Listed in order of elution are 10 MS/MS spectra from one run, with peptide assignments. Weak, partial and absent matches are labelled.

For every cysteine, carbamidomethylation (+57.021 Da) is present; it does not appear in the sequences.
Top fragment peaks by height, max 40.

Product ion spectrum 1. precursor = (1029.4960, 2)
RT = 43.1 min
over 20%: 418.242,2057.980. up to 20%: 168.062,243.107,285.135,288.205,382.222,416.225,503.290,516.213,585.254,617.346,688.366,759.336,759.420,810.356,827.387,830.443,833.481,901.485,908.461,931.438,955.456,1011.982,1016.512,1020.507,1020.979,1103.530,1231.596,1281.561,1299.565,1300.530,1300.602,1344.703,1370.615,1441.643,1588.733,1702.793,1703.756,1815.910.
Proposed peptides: {"NQLNDELQSDAAAANTNIR": "very strong"}
Theoretical neutral mass: 2056.9774 Da; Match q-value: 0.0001
Fragment matches:
mz,ion
288.205,y_2
503.290,y_4
617.346,y_5
688.366,y_6
759.420,y_7
830.443,y_8
901.485,y_9
1016.512,y_10
1103.530,y_11
1231.596,y_12
1344.703,y_13
1588.733,y_15
1702.793,y_16
1815.910,y_17
908.461,y_17²⁺
243.107,b_2
585.254,b_5
827.387,b_7
955.456,b_8
1299.565,b_12
1370.615,b_13
1441.643,b_14
810.356,b_7-NH3
1281.561,b_12-H2O
1020.507,precursor-H2O²⁺
1020.979,precursor-NH3²⁺
2057.980,precursor

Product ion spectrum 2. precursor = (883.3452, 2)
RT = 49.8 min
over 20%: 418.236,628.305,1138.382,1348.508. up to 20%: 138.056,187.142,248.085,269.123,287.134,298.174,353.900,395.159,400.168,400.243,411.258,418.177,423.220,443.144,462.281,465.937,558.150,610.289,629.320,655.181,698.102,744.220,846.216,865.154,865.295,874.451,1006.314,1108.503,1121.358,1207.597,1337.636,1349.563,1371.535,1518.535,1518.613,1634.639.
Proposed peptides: {"AQSMPLPDDDDDAFDN": "strong"}
Theoretical neutral mass: 1764.6785 Da; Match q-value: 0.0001
Fragment matches:
mz,ion
248.085,y_2
395.159,y_3
1138.382,y_10
1348.508,y_12
287.134,b_3
418.177,b_4
628.305,b_6
1371.535,b_13
1518.613,b_14
1121.358,y_10-NH3
269.123,b_3-H2O
400.168,b_4-H2O
423.220,int PLPD

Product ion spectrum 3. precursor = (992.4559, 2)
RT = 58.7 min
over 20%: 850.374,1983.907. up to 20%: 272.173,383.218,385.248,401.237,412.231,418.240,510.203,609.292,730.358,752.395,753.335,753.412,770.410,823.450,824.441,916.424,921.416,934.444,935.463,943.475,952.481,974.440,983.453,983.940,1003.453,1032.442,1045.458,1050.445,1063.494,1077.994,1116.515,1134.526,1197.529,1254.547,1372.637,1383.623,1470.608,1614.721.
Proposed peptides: {"LSIAESEGFEAPGSVAS(+79.97)PR": "very strong"}
Theoretical neutral mass: 1982.8987 Da; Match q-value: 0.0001
Fragment matches:
mz,ion
272.173,y_2
510.203,y_4
753.335,y_7
850.374,y_8
921.416,y_9
1050.445,y_10
1197.529,y_11
1254.547,y_12
1470.608,y_14
385.248,b_4
730.358,b_7
934.444,b_9
1063.494,b_10
1134.526,b_11
412.231,y_4-H3PO4
752.395,y_8-H3PO4
823.450,y_9-H3PO4
952.481,y_10-H3PO4
1032.442,y_10-H2O
1372.637,y_14-H3PO4
916.424,b_9-H2O
1116.515,b_11-H2O
943.475,precursor-H3PO4²⁺
983.453,precursor-H2O²⁺
983.940,precursor-NH3²⁺
1983.907,precursor

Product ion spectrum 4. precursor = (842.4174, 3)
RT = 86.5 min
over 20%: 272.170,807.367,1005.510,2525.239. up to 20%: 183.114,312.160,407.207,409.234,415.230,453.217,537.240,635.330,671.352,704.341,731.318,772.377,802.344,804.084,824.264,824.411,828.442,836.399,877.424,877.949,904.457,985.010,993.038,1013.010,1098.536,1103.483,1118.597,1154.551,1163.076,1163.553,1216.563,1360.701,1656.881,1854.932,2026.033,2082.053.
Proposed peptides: {"VTENGGLTPVVNQLTSLS(+79.97)PEHPR": "very strong"}
Theoretical neutral mass: 2524.2323 Da
Fragment matches:
mz,ion
272.170,y_2
409.234,y_3
635.330,y_5
1103.483,y_9
1216.563,y_10
877.424,y_15²⁺
1854.932,y_16
1013.010,y_18²⁺
2082.053,y_19
1098.536,y_20²⁺
1163.076,y_21²⁺
772.377,b_8
704.341,y_6-H3PO4
904.457,y_8-H3PO4
1005.510,y_9-H3PO4
1118.597,y_10-H3PO4
1360.701,y_12-H3PO4
828.442,y_15-H3PO4²⁺
1154.551,y_21-NH3²⁺
183.114,b_2-H2O
312.160,b_3-H2O
836.399,precursor-H2O³⁺
2525.239,precursor

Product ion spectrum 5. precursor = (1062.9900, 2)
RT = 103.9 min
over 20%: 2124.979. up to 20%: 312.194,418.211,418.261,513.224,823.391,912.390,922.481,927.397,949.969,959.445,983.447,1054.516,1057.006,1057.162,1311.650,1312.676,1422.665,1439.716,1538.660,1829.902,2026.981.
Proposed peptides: {"GAS(+79.97)PGHVQELFVYEINER": "strong"}
Theoretical neutral mass: 2123.9677 Da; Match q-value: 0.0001
Fragment matches:
mz,ion
418.211,y_3
823.391,y_6
922.481,y_7
1311.650,y_10
1439.716,y_11
1829.902,y_15
1422.665,y_11-NH3
949.969,y_16-H3PO4²⁺
2124.979,precursor

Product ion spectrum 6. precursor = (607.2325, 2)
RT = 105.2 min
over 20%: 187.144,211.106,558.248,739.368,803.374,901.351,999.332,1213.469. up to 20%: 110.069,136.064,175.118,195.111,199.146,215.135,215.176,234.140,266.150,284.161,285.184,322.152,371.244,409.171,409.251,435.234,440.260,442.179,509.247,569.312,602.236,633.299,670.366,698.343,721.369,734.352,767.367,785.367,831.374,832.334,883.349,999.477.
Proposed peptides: {"TLS(+79.97)TES(+79.97)LM(+15.99)R": "very strong"}
Theoretical neutral mass: 1212.4499 Da; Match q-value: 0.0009
Fragment matches:
mz,ion
175.118,y_1
322.152,y_2
435.234,y_3
602.236,y_4
832.334,y_6
999.332,y_7
215.135,b_2
633.299,y_5-H3PO4
734.352,y_6-H3PO4
901.351,y_7-H3PO4
284.161,b_3-H3PO4
187.144,a_2
558.248,precursor-H3PO4²⁺

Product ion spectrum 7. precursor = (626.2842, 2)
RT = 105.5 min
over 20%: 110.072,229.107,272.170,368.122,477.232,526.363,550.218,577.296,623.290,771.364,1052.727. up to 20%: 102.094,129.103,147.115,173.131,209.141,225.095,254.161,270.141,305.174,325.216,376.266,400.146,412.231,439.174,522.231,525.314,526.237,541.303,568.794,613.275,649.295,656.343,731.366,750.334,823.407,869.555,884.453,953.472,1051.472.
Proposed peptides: {"SLS(+79.97)LDDHVASK": "very strong"}
Theoretical neutral mass: 1250.5544 Da
Fragment matches:
mz,ion
147.115,y_1
541.303,y_5
656.343,y_6
771.364,y_7
884.453,y_8
1051.472,y_9
526.237,y_9²⁺
368.122,b_3
129.103,y_1-H2O
953.472,y_9-H3PO4
477.232,y_9-H3PO4²⁺
270.141,b_3-H3PO4
613.275,b_6-H3PO4
750.334,b_7-H3PO4
173.131,a_2
577.296,precursor-H3PO4²⁺
110.072,H immonium

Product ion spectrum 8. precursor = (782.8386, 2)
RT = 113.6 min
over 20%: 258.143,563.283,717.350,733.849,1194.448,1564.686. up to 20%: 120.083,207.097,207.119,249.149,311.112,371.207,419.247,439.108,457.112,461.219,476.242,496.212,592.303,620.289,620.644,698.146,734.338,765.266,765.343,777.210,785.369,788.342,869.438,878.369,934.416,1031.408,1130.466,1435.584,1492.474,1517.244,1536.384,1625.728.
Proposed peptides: {"SGILYM(+15.99)S(+79.97)PGSGSQGK": "weak", "SGILY(+79.97)M(+15.99)SPGSGSQGK": "very weak"}
Fragment matches (top candidate):
mz,ion
476.242,y_5
563.283,y_6
620.289,y_7
717.350,y_8
1194.448,y_11
258.143,b_3
733.849,precursor-H3PO4²⁺

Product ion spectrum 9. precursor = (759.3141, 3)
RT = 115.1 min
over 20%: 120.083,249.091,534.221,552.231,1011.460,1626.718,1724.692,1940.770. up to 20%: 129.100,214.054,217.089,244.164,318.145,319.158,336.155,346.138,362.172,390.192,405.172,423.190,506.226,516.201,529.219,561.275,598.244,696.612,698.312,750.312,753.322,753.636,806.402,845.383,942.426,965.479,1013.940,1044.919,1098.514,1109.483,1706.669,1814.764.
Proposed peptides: {"STFSEPSDTQSPS(+79.97)FHGNAGDK": "moderate", "STFSEPSDTQS(+79.97)PSFHGNAGDK": "very weak"}
Fragment matches (top candidate):
mz,ion
319.158,y_3
390.192,y_4
698.312,y_7
845.383,y_8
1724.692,y_16
1940.770,y_18
696.612,y_19³⁺
336.155,b_3
423.190,b_4
552.231,b_5
1011.460,y_10-H3PO4
506.226,y_10-H3PO4²⁺
1098.514,y_11-H3PO4
1626.718,y_16-H3PO4
1706.669,y_16-H2O
318.145,b_3-H2O
405.172,b_4-H2O
534.221,b_5-H2O
753.636,precursor-NH3³⁺
120.083,F immonium

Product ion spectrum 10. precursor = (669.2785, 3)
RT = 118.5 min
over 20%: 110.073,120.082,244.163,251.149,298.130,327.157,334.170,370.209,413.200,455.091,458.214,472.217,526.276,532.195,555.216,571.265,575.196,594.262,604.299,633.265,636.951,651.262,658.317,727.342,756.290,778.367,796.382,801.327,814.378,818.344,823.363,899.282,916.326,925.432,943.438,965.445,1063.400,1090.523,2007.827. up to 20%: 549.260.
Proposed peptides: {"FQHLSNSEFCSNSGS(+79.97)PK": "very strong"}
Theoretical neutral mass: 2004.8037 Da
Fragment matches:
mz,ion
244.163,y_2
555.216,y_5
756.290,y_7
916.326,y_8
1063.400,y_9
532.195,y_9²⁺
413.200,b_3
526.276,b_4
727.342,b_6
814.378,b_7
943.438,b_8
472.217,b_8²⁺
370.209,y_4-H3PO4
651.262,y_6-H2O
658.317,y_7-H3PO4
818.344,y_8-H3PO4
899.282,y_8-NH3
796.382,b_7-H2O
925.432,b_8-H2O
251.149,int HL
110.073,H immonium
120.082,F immonium

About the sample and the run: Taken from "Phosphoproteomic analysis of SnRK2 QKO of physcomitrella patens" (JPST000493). Sample conditions: organism: Physcomitrella patens. The enzyme used for digestion was trypsin. The data come from TripleTOF 5600.